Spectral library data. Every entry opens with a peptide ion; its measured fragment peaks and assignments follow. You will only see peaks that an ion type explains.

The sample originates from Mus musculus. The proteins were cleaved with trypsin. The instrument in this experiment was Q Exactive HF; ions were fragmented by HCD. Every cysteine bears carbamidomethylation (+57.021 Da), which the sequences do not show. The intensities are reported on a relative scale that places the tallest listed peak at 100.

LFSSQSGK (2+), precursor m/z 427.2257
120.081 -- 100 immonium F
129.103 -- 53 y1-H2O
130.087 -- 11 y1-NH3
147.113 -- 16 y1
198.088 -- 5 internal SQ-H2O
204.135 -- 13 y2
207.113 -- 3 internal FS-CO
216.098 -- 6 internal SQ
233.165 -- 44 a2
235.108 -- 4 internal FS
261.160 -- 4 b2
273.156 -- 4 y3-H2O
291.167 -- 32 y3
390.162 -- 4 internal SSQS
401.215 -- 5 y4-H2O
402.198 -- 11 y4-NH3
419.226 -- 6 y4
506.258 -- 12 y5
575.280 -- 5 y6-H2O
593.290 -- 59 y6
722.346 -- 6 y7-H2O
740.359 -- 15 y7
Match confidence: secure